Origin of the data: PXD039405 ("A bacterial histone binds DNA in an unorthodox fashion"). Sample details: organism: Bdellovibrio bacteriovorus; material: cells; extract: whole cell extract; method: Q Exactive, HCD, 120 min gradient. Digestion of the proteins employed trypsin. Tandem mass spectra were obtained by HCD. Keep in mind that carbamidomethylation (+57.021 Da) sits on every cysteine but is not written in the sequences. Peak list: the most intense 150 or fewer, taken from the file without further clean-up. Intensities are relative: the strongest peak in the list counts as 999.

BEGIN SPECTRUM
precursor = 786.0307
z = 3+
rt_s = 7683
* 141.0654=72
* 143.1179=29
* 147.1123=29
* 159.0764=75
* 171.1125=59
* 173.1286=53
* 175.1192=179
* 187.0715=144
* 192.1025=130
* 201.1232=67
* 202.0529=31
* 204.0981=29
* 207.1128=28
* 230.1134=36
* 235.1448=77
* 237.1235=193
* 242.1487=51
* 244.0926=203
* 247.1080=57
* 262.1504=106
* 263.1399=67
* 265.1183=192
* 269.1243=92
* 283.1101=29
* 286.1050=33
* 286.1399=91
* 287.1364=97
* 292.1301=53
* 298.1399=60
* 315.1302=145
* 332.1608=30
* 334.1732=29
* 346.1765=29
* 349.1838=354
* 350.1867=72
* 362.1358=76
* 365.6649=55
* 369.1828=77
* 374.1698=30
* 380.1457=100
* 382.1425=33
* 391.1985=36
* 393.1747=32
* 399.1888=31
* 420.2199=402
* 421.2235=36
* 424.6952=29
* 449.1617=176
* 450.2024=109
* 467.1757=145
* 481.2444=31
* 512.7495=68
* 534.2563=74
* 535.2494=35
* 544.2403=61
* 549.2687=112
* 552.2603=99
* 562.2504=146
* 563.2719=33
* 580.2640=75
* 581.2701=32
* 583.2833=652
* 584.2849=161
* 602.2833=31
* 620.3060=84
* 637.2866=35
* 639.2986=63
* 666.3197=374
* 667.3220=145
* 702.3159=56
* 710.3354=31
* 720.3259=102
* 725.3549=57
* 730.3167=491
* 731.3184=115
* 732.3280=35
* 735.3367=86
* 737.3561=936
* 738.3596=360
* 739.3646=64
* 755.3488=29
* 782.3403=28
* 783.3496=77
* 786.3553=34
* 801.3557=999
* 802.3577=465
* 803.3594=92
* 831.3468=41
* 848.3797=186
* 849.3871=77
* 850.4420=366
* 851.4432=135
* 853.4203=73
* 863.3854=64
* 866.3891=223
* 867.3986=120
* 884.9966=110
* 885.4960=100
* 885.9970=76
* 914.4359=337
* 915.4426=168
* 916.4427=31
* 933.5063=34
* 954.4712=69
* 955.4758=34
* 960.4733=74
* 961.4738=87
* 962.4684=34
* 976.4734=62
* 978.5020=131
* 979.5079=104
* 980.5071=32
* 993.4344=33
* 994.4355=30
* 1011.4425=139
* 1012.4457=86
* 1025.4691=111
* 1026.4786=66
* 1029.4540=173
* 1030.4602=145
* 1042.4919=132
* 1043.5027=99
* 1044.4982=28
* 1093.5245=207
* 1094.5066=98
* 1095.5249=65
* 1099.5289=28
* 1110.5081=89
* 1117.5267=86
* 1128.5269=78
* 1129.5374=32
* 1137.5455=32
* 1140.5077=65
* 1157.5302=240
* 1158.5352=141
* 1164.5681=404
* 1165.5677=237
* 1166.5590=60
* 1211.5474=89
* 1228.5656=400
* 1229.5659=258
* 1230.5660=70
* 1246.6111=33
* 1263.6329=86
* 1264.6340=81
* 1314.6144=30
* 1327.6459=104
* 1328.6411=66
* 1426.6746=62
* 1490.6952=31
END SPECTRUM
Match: YTDSIGTQYVADQLAM(+15.99)YASSR
Confidence in the match: 99%
PTMs: oxidation on M16
Molecular formula: C101H154N26O37S
Calculated monoisotopic mass: 2355.0689 Da
Matched intensity: 83%
Backbone bonds with an ion: 18 of 20
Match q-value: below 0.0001
Ion assignments:
175.1192	y1
262.1504	y2
349.1838	y3
420.2199	y4
583.2833	y5
730.3167	y6
365.6649	y6++
801.3557	y7
914.4359	y8
1042.4919	y9
1157.5302	y10
1228.5656	y11
1327.6459	y12
1490.6952	y13
265.1183	b2
380.1457	b3
467.1757	b4
580.2640	b5
637.2866	b6
866.3891	b8
1029.4540	b9
1128.5269	b10
332.1608	y3-NH3
666.3197	y6-CH4SO
737.3561	y7-CH4SO
783.3496	y7-H2O
850.4420	y8-CH4SO
978.5020	y9-CH4SO
1025.4691	y9-NH3
512.7495	y9-H2O++
1093.5245	y10-CH4SO
1140.5077	y10-NH3
1164.5681	y11-CH4SO
1211.5474	y11-NH3
1263.6329	y12-CH4SO
247.1080	b2-H2O
362.1358	b3-H2O
449.1617	b4-H2O
562.2504	b5-H2O
720.3259	b7-H2O
848.3797	b8-H2O
1011.4425	b9-H2O
1110.5081	b10-H2O
237.1235	a2
141.0654	int(GT-H2O)
143.1179	int(IG-CO)
159.0764	int(GT)
171.1125	int(IG)
173.1286	int(SI-CO)
187.0715	int(AD)
201.1232	int(SI)
230.1134	int(TQ)
235.1448	int(YV-CO)
242.1487	int(QL)
244.0926	int(DQ)
263.1399	int(YV)
269.1243	int(GTQ-H2O)
286.1399	int(VAD)
287.1364	int(GTQ)
292.1301	int(QY)
315.1302	int(ADQ)
382.1425	int(AM(+15.99)Y)
391.1985	int(QYV)
393.1747	int(TQY)
450.2024	int(GTQY)
350.1867	y3 isotope
421.2235	y4 isotope
581.2701	b5 isotope
584.2849	y5 isotope
667.3220	y6-CH4SO isotope
731.3184	y6 isotope
732.3280	y6 2nd isotope
738.3596	y7-CH4SO isotope
739.3646	y7-CH4SO 2nd isotope
802.3577	y7 isotope
803.3594	y7 2nd isotope
849.3871	b8-H2O isotope
851.4432	y8-CH4SO isotope
867.3986	b8 isotope
915.4426	y8 isotope
916.4427	y8 2nd isotope
979.5079	y9-CH4SO isotope
980.5071	y9-CH4SO 2nd isotope
1012.4457	b9-H2O isotope
1026.4786	y9-NH3 isotope
1030.4602	b9 isotope
1043.5027	y9 isotope
1044.4982	y9 2nd isotope
1129.5374	b10 isotope
1158.5352	y10 isotope
1165.5677	y11-CH4SO isotope
1229.5659	y11 isotope
1230.5660	y11 2nd isotope
1264.6340	y12-CH4SO isotope
1328.6411	y12 isotope